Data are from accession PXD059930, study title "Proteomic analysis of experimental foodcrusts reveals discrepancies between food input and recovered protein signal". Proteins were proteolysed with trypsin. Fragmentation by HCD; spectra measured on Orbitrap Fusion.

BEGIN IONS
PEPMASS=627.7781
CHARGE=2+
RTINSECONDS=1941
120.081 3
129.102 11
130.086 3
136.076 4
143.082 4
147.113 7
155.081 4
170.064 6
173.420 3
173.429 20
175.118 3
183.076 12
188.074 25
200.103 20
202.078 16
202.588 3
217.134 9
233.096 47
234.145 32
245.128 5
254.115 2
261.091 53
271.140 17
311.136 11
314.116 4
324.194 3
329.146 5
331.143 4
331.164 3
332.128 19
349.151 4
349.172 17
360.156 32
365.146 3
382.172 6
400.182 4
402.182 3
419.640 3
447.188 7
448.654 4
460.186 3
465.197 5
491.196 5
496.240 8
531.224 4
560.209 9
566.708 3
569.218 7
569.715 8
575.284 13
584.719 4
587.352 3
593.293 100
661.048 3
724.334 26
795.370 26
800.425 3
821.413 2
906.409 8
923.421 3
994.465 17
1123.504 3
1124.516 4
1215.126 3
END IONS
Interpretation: MEAQAMPFDSK
Match probability: 0.99
Modifications: none
Molecular formula: C53H83N13O18S2
Theoretical neutral mass: 1253.5420 Da
Cleavages seen: 10 of 10
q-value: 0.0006
Measured neutral mass: 1253.542 Da
Order taken from the database: none
Assigned peaks: 120.081 (immonium F), 129.102 (y1-H2O), 130.086 (y1-NH3), 147.113 (y1), 200.103 (int(AQ)), 217.134 (int(PF-CO)), 233.096 (a2), 234.145 (y2), 245.128 (int(PF)), 261.091 (b2), 271.140 (int(AQA)), 311.136 (int(EAQ-H2O)), 314.116 (b3-H2O), 329.146 (int(EAQ)), 331.143 (int(QAM)), 331.164 (y3-H2O), 332.128 (b3), 349.172 (y3), 360.156 (int(PFD)), 400.182 (int(EAQA)), 402.182 (int(AQAM)), 447.188 (int(PFDS)), 460.186 (b4), 491.196 (int(MPFD)), 496.240 (y4), 531.224 (b5), 575.284 (y5-H2O), 593.293 (y5), 724.334 (y6), 795.370 (y7), 906.409 (y8-NH3), 923.421 (y8), 994.465 (y9), 1123.504 (y10), 1124.516 (y10 M+1)